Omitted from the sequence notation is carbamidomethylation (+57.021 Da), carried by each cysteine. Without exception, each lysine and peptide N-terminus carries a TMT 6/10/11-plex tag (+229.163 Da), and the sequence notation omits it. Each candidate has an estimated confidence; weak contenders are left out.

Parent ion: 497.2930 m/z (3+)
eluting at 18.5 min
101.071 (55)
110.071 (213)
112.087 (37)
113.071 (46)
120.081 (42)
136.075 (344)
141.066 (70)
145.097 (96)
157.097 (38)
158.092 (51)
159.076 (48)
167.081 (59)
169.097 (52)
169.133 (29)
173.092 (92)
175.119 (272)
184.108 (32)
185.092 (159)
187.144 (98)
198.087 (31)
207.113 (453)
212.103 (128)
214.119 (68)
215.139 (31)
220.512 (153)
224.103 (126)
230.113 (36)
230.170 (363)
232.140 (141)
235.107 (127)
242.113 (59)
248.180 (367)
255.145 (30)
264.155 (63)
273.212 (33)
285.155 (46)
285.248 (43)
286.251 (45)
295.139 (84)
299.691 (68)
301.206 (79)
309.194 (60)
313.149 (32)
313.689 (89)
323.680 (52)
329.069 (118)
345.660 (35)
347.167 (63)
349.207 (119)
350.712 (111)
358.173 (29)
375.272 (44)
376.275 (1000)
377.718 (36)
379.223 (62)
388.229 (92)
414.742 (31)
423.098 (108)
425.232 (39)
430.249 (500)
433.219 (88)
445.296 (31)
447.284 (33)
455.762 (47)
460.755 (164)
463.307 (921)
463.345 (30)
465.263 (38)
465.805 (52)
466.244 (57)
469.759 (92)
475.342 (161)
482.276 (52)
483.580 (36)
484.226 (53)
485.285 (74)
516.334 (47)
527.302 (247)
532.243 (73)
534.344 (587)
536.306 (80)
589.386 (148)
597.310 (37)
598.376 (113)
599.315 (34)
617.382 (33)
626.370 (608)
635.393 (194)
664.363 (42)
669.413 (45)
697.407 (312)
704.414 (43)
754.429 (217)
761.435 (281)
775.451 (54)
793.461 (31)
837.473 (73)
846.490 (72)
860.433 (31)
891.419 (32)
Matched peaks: y1 +K = 376.275, y2 +S = 463.307, y3 +A = 534.344, y4 +T = 635.393, y6 +GT = 793.461, b1 +A = 301.206, b2 +E = 430.249, b3 +P = 527.302, b4 +V = 626.370, b5 +A = 697.407, b6 +G = 754.429, y2-18 = 445.296, y3-18 = 516.334, y4-18 = 617.382, y4-18^2+ = 309.194, y6-18 = 775.451, y6-18^2+ = 388.229, y7-18 = 846.490, b7-18 = 837.473, a1 = 273.212, a4 = 598.376, a5 = 669.413, GT-18 internal = 141.066, TA-28 internal = 145.097, GT internal = 159.076, TA internal = 173.092, AGT-18 internal = 212.103, AGT internal = 230.113, intact tag = 230.170
Candidate sequences:
* AEPVAGTTASK | very strong, 99%
Modified residues: only the fixed ones
Molecular formula: C59[13C]8H114N14[15N]2O21
Precursor error: +1.2 ppm
Intensity explained: 50%
Cleavages seen: 10 of 10
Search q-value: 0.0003
Residues whose order the peaks leave open: none

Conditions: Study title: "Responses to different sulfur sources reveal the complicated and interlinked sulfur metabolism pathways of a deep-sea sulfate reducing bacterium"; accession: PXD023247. The specimen is from Oceanidesulfovibrio marinus. The sample: run type: fraction series; strain: CS1; material: cells. Enzyme: trypsin. Instrument: Q Exactive Plus, HCD.